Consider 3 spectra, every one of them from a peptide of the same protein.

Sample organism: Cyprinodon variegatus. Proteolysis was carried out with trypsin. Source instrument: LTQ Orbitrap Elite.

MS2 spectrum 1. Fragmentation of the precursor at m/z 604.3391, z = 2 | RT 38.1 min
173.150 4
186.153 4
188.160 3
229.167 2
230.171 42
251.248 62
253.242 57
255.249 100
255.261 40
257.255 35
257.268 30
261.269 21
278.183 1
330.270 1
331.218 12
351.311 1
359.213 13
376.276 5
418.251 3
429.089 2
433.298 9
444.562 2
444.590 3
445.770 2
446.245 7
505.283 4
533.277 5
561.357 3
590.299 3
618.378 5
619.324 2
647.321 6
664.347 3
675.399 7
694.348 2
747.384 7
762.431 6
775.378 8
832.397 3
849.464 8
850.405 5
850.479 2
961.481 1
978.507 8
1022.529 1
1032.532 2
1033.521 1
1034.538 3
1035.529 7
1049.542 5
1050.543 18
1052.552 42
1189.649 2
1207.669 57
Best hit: [+229.1629]-ESSGGQGK[+229.1629], probability 0.99
Fragment assignments:
- y1 +K[+229.1629], 376.28
- y2 +G, 433.30
- y3 +Q, 561.36
- y4 +G, 618.38
- y5 +G, 675.40
- y6 +S, 762.43
- y7 +S, 849.46
- b1 +[+229.1629]-E, 359.21
- b2 +S, 446.25
- b3 +S, 533.28
- b4 +G, 590.30
- b5 +G, 647.32
- b6 +Q, 775.38
- b7 +G, 832.40
- a1, 331.22
- a2, 418.25
- a3, 505.28
- a5, 619.32
- a6, 747.38
- precursor, 1207.67
- cleaved tag, 230.17

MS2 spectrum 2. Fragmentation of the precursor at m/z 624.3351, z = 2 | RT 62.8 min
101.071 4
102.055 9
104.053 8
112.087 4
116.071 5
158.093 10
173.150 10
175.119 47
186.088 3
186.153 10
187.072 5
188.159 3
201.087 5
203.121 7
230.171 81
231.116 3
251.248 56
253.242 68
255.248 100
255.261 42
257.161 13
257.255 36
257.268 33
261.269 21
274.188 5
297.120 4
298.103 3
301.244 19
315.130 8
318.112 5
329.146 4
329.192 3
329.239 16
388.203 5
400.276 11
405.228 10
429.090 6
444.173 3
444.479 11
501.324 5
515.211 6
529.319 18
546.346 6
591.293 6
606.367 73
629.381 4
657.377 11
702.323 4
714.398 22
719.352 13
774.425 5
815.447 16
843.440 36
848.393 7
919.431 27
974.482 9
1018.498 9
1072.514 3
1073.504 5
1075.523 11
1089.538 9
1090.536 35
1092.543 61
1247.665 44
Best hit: [+229.1629]-VAEQGEMVR, probability 0.99
Fragment assignments:
- y1 +R, 175.12
- y2 +V, 274.19
- y3 +M, 405.23
- y5 +GE, 591.29
- y6 +Q, 719.35
- y7 +E, 848.39
- y8 +A, 919.43
- b1 +[+229.1629]-V, 329.24
- b2 +A, 400.28
- b3 +E, 529.32
- b4 +Q, 657.38
- b5 +G, 714.40
- b6 +E, 843.44
- b7 +M, 974.48
- y1-NH3, 158.09
- y2-NH3, 257.16
- y3-NH3, 388.20
- y6-NH3, 702.32
- a1, 301.24
- a3, 501.32
- a4, 629.38
- a6, 815.45
- precursor, 1247.67
- internal EQG-H2O, 297.12
- internal EQG, 315.13
- internal GEM, 318.11
- internal AEQ, 329.15
- internal EQGE, 444.17
- immonium Q, 101.07
- immonium E, 102.06
- immonium M, 104.05
- immonium R-NH3, 112.09
- cleaved tag, 230.17

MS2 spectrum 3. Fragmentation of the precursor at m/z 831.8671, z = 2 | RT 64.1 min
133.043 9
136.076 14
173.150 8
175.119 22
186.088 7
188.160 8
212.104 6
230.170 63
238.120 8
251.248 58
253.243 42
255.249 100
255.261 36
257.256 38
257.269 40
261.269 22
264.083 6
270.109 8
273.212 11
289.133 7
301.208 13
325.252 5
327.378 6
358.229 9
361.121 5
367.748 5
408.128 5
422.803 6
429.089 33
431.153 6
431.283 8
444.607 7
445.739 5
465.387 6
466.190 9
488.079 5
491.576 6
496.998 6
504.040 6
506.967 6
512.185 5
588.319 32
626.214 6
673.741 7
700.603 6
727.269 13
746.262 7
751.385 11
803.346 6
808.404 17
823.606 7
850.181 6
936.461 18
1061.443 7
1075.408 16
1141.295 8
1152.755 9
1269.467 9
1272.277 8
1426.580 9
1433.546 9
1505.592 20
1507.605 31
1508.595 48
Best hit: [+229.1629]-AGTEYGQTC[+57.0215]C[+57.0215]MR, probability 0.99
Fragment assignments:
- y1 +R, 175.12
- y3 +C[+57.0215]M, 466.19
- y5 +TC[+57.0215], 727.27
- y8 +YGQ, 1075.41
- b1 +[+229.1629]-A, 301.21
- b2 +G, 358.23
- b4 +TE, 588.32
- b5 +Y, 751.39
- b6 +G, 808.40
- b7 +Q, 936.46
- y2-NH3, 289.13
- a1, 273.21
- a3, 431.28
- immonium C(cam), 133.04
- immonium Y, 136.08
- cleaved tag, 230.17

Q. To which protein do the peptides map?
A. Bifunctional glutamate/proline--tRNA ligase (A0A3Q2GC26).